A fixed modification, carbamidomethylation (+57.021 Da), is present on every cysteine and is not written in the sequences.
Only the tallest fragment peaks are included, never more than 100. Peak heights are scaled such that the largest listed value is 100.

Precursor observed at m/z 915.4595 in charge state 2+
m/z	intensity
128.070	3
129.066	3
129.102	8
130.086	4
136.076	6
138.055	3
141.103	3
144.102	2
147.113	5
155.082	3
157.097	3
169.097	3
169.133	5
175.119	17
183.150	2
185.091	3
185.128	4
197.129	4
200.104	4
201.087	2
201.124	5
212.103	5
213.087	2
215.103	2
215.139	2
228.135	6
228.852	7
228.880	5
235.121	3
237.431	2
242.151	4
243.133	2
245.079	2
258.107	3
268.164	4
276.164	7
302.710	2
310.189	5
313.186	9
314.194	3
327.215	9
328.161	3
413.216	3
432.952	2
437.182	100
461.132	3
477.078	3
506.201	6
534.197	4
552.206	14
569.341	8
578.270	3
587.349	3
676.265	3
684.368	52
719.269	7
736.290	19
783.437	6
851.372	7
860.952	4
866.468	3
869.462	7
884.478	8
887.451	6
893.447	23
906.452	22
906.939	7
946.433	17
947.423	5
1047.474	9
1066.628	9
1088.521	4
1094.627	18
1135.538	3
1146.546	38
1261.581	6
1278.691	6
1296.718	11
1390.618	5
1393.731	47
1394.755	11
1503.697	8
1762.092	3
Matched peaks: none made
ID: no reliable match

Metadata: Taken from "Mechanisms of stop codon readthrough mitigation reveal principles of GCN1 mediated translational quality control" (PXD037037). The study covers Caenorhabditis elegans and Homo sapiens. Proteins were digested with trypsin. Spectra were recorded on Q Exactive HF using HCD fragmentation.